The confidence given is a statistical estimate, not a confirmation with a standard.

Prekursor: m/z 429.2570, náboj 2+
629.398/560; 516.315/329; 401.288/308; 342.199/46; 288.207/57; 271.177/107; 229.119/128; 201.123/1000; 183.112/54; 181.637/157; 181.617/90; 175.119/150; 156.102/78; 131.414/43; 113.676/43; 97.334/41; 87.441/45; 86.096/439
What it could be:
1. LDLDLIR (prob. 75%)
2. DLEVLLR (prob. 20%)
The fragments do not clearly separate these candidates.
Observed mass: 856.499 Da
Fragment ions, assuming the first:
| m/z | ion |
|---|---|
| 175.119 | y1 |
| 288.207 | y2 |
| 401.288 | y3 |
| 516.315 | y4 |
| 629.398 | y5 |
| 229.119 | b2 |
| 342.199 | b3 |
| 271.177 | y2-NH3 |
| 201.123 | a2 |
| 86.096 | immonium L/I |

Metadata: The sample was taken from Arabidopsis thaliana. Recorded for this sample: genotype: DCS1 overexpression (YFP tag); treatment: immunoprecipitation bait DCS1 (YFP tag). Digestion: trypsin. Mass spectrometer Orbitrap Fusion, fragmentation HCD.